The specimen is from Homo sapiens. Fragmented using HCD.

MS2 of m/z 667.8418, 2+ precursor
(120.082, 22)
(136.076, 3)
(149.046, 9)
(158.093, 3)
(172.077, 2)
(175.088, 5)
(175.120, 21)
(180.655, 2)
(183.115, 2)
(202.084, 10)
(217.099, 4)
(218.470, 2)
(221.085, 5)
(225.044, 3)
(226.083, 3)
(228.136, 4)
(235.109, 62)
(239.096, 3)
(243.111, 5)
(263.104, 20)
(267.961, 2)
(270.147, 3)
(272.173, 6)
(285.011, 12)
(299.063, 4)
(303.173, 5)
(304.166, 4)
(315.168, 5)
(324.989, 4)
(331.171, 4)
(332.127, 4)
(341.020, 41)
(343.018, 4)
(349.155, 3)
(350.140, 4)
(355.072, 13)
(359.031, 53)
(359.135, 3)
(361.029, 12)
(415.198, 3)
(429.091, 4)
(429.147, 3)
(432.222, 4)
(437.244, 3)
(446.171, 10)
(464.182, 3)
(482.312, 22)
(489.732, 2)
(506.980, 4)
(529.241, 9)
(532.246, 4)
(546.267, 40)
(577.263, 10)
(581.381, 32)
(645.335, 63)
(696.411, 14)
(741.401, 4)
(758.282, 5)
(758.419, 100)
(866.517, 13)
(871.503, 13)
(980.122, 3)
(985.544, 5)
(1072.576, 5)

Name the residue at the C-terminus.
R, that is, arginine.

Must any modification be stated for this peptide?
Yes. Mods: deamidation on N1.

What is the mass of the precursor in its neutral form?
1333.669 Da, obtained as 2 × (m/z − 1.00728).

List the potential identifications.
N(+0.98)FSNILVNQER [very strong]

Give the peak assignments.
175.120,y1
304.166,y2
432.222,y3
546.267,y4
645.335,y5
758.419,y6
871.503,y7
985.544,y8
1072.576,y9
263.104,b2
350.140,b3
464.182,b4
577.263,b5
158.093,y1-NH3
415.198,y3-NH3
529.241,y4-NH3
741.401,y6-NH3
332.127,b3-H2O
446.171,b4-H2O
235.109,a2
202.084,internal SN
228.136,internal NI
243.111,internal NQ
315.168,internal SNI
349.155,internal FSN
120.082,F immonium

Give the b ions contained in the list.
b2, b3, b4 and b5.